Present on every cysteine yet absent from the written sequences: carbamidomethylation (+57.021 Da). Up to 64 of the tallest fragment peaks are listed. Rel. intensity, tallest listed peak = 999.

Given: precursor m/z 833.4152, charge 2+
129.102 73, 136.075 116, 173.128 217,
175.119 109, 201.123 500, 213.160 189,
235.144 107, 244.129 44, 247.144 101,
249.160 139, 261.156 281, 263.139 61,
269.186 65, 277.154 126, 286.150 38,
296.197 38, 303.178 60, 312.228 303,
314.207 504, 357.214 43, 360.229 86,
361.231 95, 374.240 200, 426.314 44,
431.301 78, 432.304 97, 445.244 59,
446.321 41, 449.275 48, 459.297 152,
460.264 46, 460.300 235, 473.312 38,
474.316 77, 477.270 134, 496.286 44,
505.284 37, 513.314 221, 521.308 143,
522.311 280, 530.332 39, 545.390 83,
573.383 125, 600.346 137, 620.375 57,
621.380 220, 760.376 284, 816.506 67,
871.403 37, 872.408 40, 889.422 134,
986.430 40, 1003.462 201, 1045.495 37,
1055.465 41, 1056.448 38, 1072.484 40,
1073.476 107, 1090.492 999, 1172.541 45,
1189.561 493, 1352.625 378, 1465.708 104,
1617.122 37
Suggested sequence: SIIYVSNECSPIQR, 99%
Modifications: only the fixed ones
Molecular formula: C71H116N20O24S
Calculated mass: 1664.8192 Da
Mass error: -2.0 ppm
Measured neutral mass: 1664.816 Da
What each peak is:
m/z 175.12: y1+
m/z 303.18: y2+
m/z 513.31: y4+
m/z 600.35: y5+
m/z 760.38: y6+
m/z 889.42: y7+
m/z 1003.46: y8+
m/z 1090.49: y9+
m/z 1189.56: y10+
m/z 1352.63: y11+
m/z 1465.71: y12+
m/z 201.12: b2+
m/z 314.21: b3+
m/z 477.27: b4+
m/z 286.15: y2-NH3+
m/z 496.29: y4-NH3+
m/z 871.40: y7-H2O+
m/z 986.43: y8-NH3+
m/z 1072.48: y9-H2O+
m/z 1073.48: y9-NH3+
m/z 1172.54: y10-NH3+
m/z 296.20: b3-H2O+
m/z 173.13: a2+
m/z 449.28: a4+
m/z 235.14: internal YV-CO
m/z 249.16: internal IY-CO
m/z 263.14: internal YV
m/z 277.15: internal IY
m/z 136.08: Y immonium
m/z 872.41: y7-H2O+ isotope

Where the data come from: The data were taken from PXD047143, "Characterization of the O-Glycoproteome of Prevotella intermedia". Origin (species): Prevotella intermedia ATCC 25611 = DSM 20706. Sample conditions: strain: ATCC 25611. For digestion, trypsin was used. Instrument for these spectra: Orbitrap Fusion Lumos.